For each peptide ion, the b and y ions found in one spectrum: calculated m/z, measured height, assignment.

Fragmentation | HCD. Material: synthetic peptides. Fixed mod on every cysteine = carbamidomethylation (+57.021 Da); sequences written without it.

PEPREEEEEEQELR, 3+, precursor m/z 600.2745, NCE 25
175.119	3	y1
227.103	25	b2
240.632	1	b4++
273.156	1	y4++
288.203	7	y2
305.153	1	b5++
337.677	1	y5++
369.674	1	b6++
402.198	1	y6++
417.246	3	y3
434.196	4	b7++
466.720	1	y7++
480.257	1	b4
498.717	6	b8++
531.241	1	y8++
545.304	6	y4
563.238	7	b9++
609.299	1	b5
627.760	6	b10++
674.347	7	y5
691.789	2	b11++
738.334	1	y11++
738.342	1	b6
756.310	16	b12++
786.860	100	y12++
803.389	4	y6
812.852	1	b13++
851.382	9	y13++
867.384	1	b7
932.432	2	y7
996.427	2	b8
1061.475	1	y8
1125.469	1	b9
1190.517	1	y9
1254.512	1	b10
1319.560	1	y10
1382.571	1	b11

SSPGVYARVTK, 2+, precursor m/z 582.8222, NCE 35
147.113	6	y1
175.071	5	b2
248.160	3	y2
329.146	3	b4
369.219	1	y6++
418.753	2	y7++
428.214	2	b5
447.264	3	y8++
495.790	100	y9++
503.330	2	y4
539.306	5	y10++
574.367	6	y5
737.430	28	y6
836.499	7	y7
893.520	19	y8
990.573	11	y9

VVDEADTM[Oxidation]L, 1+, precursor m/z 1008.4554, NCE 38
199.144	70	b2
279.137	63	y2
314.171	100	b3
380.185	28	y3
443.214	26	b4
514.251	8	b5
629.278	7	b6

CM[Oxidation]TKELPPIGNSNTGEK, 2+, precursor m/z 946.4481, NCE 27
308.073	4	b2
409.121	4	b3
666.259	4	b5
779.343	37	b6
780.363	3	b14++
806.364	10	y8
1016.501	10	y10
1113.553	100	y11
1226.638	15	y12
1355.680	4	y13

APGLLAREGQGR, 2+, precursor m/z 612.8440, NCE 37
169.097	26	b2
175.119	100	y1
226.119	56	b3
339.203	18	b4
417.220	51	y4
443.746	11	y8++
452.287	10	b5
500.288	12	y9++
546.263	24	y5
577.325	52	y11++
865.489	20	b9
1050.569	27	b11